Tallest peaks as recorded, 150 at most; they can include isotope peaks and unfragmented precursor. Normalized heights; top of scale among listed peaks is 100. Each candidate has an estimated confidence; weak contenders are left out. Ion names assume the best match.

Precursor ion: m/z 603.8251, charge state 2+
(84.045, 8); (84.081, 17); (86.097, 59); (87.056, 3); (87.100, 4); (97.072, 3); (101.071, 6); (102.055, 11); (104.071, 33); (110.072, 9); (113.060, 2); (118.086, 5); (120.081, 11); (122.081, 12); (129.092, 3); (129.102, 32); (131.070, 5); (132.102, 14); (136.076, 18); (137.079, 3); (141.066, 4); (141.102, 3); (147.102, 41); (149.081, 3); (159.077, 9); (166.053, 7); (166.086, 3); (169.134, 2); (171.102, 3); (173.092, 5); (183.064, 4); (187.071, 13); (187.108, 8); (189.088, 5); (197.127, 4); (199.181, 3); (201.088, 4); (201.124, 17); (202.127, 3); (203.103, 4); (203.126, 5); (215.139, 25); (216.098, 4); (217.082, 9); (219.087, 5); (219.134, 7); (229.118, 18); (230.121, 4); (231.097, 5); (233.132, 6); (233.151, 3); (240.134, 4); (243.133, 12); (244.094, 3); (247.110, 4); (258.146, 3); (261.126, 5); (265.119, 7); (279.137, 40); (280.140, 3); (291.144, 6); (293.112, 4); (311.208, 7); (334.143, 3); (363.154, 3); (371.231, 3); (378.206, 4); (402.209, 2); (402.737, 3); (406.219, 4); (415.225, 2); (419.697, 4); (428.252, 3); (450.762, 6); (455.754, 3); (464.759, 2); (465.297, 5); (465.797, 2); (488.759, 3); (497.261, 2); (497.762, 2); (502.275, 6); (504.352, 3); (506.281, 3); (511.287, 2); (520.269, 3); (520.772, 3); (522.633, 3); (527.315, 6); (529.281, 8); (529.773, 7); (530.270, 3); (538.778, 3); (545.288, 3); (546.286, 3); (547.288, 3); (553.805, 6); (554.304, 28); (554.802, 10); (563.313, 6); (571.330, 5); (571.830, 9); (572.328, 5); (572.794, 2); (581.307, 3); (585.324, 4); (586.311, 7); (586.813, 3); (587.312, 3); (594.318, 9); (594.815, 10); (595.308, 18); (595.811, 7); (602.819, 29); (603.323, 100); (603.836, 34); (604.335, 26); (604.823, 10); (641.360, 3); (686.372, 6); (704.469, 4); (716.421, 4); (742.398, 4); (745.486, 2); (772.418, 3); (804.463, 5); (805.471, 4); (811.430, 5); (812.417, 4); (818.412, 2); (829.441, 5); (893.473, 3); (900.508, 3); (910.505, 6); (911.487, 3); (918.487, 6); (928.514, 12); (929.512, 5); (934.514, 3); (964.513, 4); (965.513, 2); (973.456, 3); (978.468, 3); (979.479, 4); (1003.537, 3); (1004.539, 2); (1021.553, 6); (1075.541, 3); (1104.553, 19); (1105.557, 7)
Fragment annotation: 84.045 Imm-E-H2O; 84.081 Imm-K-NH3; 86.097 Imm-L/I; 87.056 Imm-N; 87.100 Imm-L/I 13C; 102.055 Imm-E; 132.102 y1; 215.139 a2; 243.133 b2; 261.126 y2-H2O; 279.137 y2; 280.140 y2 13C; 334.143 int SVM[Oxidation]; 371.231 b3; 378.206 y3; 406.219 b8-H2O++; 415.225 b8++; 428.252 b4; 455.754 b9-H2O++; 464.759 b9++; 527.315 b5; 594.815 parent-H2O++; 595.308 parent-NH3++; 595.811 parent-NH3++ 13C; 641.360 b6; 772.418 y8-CH4SO; 811.430 b8-H2O; 812.417 b8-NH3; 818.412 y8-H2O; 829.441 b8; 900.508 a9; 910.505 b9-H2O; 911.487 b9-NH3; 928.514 b9; 929.512 b9 13C; 964.513 y9; 965.513 y9 13C; 1075.541 b10
Match: LEKGVNTSVM[Oxidation]L
Certainty: 0.99
Mods: oxidation on M10
Formula: C51H91N13O18S
Monoisotopic mass: 1205.6326 Da
Precursor mass error: +2.5 ppm
Bond coverage: 8 of 10

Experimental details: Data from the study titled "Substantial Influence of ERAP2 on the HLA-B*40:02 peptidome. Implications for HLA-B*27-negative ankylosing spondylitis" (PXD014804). Sample origin: Homo sapiens. Take into account that no protease digestion was applied to these peptides. The spectra come from Q Exactive, and fragmentation was by HCD.